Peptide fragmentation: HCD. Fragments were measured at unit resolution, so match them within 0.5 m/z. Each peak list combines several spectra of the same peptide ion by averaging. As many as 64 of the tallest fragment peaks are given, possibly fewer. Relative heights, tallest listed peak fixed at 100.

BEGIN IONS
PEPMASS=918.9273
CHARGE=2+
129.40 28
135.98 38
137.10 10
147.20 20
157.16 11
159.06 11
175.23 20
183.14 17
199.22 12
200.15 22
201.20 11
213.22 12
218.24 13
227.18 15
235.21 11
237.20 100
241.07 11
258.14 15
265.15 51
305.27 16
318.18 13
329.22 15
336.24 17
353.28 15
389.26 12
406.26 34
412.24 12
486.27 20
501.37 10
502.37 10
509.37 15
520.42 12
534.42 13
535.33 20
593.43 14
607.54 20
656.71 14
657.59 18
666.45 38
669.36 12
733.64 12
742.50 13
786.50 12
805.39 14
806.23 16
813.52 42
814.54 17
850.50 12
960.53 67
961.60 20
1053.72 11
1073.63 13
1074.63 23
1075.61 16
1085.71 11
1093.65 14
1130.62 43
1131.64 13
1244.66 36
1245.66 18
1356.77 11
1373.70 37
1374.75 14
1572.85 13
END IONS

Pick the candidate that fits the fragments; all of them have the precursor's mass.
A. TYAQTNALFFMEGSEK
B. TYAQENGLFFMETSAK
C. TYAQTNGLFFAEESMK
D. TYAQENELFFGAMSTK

Answer: B
Matched b and y ion counts: 6 for A, 17 for B, 6 for C and 10 for D.

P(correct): 99%
Fragment annotation: y1 147.20, y2 218.24, y3 305.27, y4 406.26, y5 535.33, y6 666.45, y7 813.52, y8 960.53, y9 1073.63, y10 1130.62, y11 1244.66, y12 1373.70, y14 1572.85, b2 265.15, b3 336.24, b5 593.43, y2-H2O 200.15, y4-NH3 389.26, b3-H2O 318.18, a2 237.20, Y immonium 135.98, y7 isotope 814.54, y8 isotope 961.60, y10 isotope 1131.64, y11 isotope 1245.66, y12 isotope 1374.75